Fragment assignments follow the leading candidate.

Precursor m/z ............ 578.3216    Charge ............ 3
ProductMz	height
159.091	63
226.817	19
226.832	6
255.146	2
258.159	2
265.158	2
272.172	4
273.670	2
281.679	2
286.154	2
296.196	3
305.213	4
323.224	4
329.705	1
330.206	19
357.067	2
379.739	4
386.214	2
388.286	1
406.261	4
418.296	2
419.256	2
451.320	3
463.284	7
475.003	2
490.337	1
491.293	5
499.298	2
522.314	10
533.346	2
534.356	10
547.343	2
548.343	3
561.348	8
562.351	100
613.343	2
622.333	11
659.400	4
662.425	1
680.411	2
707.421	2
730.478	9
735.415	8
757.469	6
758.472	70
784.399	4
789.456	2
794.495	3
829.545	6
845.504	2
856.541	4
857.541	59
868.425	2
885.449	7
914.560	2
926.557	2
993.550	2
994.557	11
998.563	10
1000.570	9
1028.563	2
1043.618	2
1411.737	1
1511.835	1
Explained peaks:
159.091: imm W
255.146: y2-NH3
272.172: y2
305.213: cleaved tag
386.214: y3
491.293: b1
499.298: y4
613.343: y5
622.333: b2
707.421: a3
735.415: b3
784.399: y7
868.425: y8-NH3
885.449: y8
Likeliest peptide: [TMTpro]-WMLITGNNLNPR (toss-up, 50%) / [TMTpro]-WMLLTGNNLNPR (toss-up, 50%)
Observed mass: 1731.943 Da

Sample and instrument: The sample was digested using trypsin. The peptides were measured on Orbitrap Fusion Lumos.